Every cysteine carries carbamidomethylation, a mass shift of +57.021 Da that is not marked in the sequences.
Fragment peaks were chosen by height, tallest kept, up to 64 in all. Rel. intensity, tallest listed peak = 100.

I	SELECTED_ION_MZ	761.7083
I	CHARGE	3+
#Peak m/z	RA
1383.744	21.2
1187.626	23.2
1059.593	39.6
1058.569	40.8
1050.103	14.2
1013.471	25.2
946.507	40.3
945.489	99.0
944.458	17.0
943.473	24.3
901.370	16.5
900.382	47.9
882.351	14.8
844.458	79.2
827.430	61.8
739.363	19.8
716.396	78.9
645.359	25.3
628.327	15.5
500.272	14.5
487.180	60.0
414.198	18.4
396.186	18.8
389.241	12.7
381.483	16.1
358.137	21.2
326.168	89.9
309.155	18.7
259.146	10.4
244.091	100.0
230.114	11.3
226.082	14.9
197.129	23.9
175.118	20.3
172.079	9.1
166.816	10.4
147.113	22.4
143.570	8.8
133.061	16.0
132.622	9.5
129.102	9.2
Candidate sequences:
  DQNEPTQSPVELTQAQQLEK (firm)
Modified residues: none
Chemical formula: C95H155N27O38
Monoisotopic mass: 2282.1026 Da
Precursor error: +0.2 ppm
Explained intensity: 66%
Backbone bonds with an ion: 12 of 19
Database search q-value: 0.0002
Protein: Nesprin-1-like isoform X1 (LOC113497210, A0A7E5VVT2)
Protein's organism: Trichoplusia ni
Identified fragments: 147.11 = y1+, 389.24 = y3+, 645.36 = y5+, 716.40 = y6+, 844.46 = y7+, 945.49 = y8+, 1058.57 = y9+, 1187.63 = y10+, 1383.74 = y12+, 244.09 = b2+, 358.14 = b3+, 487.18 = b4+, 900.38 = b8+, 129.10 = y1-H2O+, 500.27 = y4-NH3+, 628.33 = y5-NH3+, 827.43 = y7-NH3+, 226.08 = b2-H2O+, 882.35 = b8-H2O+, 197.13 = internal PV, 230.11 = internal TQ, 414.20 = internal PTQS

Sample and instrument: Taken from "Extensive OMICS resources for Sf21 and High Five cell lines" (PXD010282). Organisms in this study: Spodoptera frugiperda and Trichoplusia ni. Conditions of this sample: strain: High Five; material: cells; extract: tryptic peptides, high pH reversed-phase prefractionated; method: MaxQuant Andromeda peak list, HCD FTMS. Proteins were cut into peptides with trypsin. Note that fragments of known charge are reported as if singly charged.